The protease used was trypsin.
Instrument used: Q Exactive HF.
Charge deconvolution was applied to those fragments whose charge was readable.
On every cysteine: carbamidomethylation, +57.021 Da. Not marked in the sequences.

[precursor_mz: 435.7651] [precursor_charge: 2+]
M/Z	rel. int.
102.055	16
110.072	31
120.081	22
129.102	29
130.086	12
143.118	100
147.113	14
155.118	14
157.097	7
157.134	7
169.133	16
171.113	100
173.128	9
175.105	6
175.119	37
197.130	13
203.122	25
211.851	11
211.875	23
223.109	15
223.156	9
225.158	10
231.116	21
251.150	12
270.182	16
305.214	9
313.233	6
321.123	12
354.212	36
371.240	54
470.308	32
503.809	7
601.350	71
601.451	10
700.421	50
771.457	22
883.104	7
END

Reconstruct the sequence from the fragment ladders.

Precursor m/z = 435.7651, charge = 2+, neutral mass = 869.516 Da.

From a start of water plus a proton (19.018), the y ions read from the C-terminal end:
y1 175.119: +156.101 = R
y3 371.240: +196.121 = a gap that could be P + V
y4 470.308: +99.068 = V
y5 601.350: +131.042 = M
y6 700.421: +99.071 = V
y7 771.457: +71.036 = A
Spacing between the final y ion and MH+: 99.07 = V

b ions: N-terminus first, starting mass one proton (1.007):
b2 171.113: +170.106 = a gap that could be A + V, or G + L/I
b3 270.182: +99.069 = V

So far the sequence reads VAVMV<196.121>R, with masses in place of the unread parts.

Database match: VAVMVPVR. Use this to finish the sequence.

The gap of 196.121 is PV, calculated 196.121.
Its calculated mass is 869.516 Da, and the precursor gives 869.516.

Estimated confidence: near certain
Peak assignments: 143.118 a(2)+ | 169.133 int VP-CO | 171.113 b(2)+ | 175.119 y(1)+ | 197.130 int VP | 203.122 int VM-CO | 231.116 int VM | 270.182 b(3)+ | 354.212 y(3)-NH3+ | 371.240 y(3)+ | 470.308 y(4)+ | 601.350 y(5)+ | 700.421 y(6)+ | 771.457 y(7)+